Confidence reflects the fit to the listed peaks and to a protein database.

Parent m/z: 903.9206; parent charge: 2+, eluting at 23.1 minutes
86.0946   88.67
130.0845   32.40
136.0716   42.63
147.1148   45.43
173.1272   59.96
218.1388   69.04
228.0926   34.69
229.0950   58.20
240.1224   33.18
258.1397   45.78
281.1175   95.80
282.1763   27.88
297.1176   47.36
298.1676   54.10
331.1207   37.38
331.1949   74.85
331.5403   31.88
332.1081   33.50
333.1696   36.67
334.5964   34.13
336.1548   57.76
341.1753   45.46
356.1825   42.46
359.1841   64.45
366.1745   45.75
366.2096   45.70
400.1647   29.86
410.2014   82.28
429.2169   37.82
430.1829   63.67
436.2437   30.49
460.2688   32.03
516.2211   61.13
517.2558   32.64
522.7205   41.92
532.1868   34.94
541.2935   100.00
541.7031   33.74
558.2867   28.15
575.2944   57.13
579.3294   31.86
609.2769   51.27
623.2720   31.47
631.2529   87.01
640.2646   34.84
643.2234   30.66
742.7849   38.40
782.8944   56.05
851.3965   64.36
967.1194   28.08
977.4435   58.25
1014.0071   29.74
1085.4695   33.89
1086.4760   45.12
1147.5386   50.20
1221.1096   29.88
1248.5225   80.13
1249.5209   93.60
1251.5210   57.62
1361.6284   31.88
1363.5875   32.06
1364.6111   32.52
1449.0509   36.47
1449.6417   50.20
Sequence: STGISLYYEMSDEALK
Conf.: fairly confident
Modified residues: none
Molecular formula: C79H123N17O29S
Calculated mass: 1805.8393 Da
Mass error: -7.0 ppm
Matched intensity: 34%
Bonds covered: 7 of 15
Precursor neutral mass: 1805.827 Da
Order taken from the database: S1-I4, Y8-S11, E13-L15
Annotated peaks:
b_6-H2O: 541.29
y_10 isotope: 1249.52
L/I immonium: 86.09
y_10: 1248.52
a_4: 331.19
b_4: 359.18
y_15-H2O²⁺: 851.40
y_5: 575.29
int(GIS): 258.14
b_4-H2O: 341.18
y_1: 147.11
y_9 isotope: 1086.48
Y immonium: 136.07
b_3-H2O: 228.09
y_9: 1085.47
int(SDE): 332.11
y_1-NH3: 130.08
y_4: 460.27
y_11: 1361.63

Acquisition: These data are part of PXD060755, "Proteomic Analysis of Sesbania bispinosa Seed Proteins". Protease for the digest: trypsin. Acquired on 6540 Q-TOF LC/MS.